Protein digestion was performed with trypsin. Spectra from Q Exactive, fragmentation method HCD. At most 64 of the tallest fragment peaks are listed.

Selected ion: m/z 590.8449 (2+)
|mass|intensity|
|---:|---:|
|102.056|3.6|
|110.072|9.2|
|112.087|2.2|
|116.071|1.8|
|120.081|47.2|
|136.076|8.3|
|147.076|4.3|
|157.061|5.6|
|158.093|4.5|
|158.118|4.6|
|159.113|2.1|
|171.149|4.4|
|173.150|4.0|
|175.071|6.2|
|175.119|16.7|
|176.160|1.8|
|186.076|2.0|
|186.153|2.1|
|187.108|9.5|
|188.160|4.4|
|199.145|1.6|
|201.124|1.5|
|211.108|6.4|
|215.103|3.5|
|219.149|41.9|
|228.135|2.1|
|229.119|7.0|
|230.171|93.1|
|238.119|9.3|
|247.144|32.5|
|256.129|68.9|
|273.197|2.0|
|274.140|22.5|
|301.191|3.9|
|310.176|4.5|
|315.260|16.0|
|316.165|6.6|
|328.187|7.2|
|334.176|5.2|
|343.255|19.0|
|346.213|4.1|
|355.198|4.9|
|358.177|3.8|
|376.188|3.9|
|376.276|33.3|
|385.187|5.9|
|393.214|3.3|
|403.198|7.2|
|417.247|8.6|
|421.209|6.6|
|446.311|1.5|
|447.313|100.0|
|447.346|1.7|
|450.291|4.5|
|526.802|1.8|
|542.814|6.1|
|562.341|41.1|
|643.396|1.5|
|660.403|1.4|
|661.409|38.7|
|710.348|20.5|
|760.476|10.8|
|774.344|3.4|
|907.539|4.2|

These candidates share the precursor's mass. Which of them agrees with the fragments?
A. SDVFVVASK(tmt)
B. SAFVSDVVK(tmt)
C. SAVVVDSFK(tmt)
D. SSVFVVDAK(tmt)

Final answer: D, SSVFVVDAK(tmt). Counting the matched b and y ions gives 1 for A, 1 for B, 1 for C and 9 for D.

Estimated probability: 99%
Peak labels: [(120.081, "immonium F"), (147.076, "a2"), (157.061, "b2-H2O"), (159.113, "int SV-CO"), (171.149, "int VV-CO"), (175.071, "b2"), (187.108, "int SV"), (199.145, "int VV"), (215.103, "int VD"), (219.149, "int VF-CO"), (230.171, "tag ion"), (247.144, "int VF"), (256.129, "b3-H2O"), (274.140, "b3"), (316.165, "int SVF-H2O"), (334.176, "int SVF"), (346.213, "int VFV"), (376.276, "y1"), (393.214, "a4"), (403.198, "b4-H2O"), (421.209, "b4"), (447.313, "y2"), (562.341, "y3"), (643.396, "y4-H2O"), (661.409, "y4"), (760.476, "y5"), (907.539, "y6")]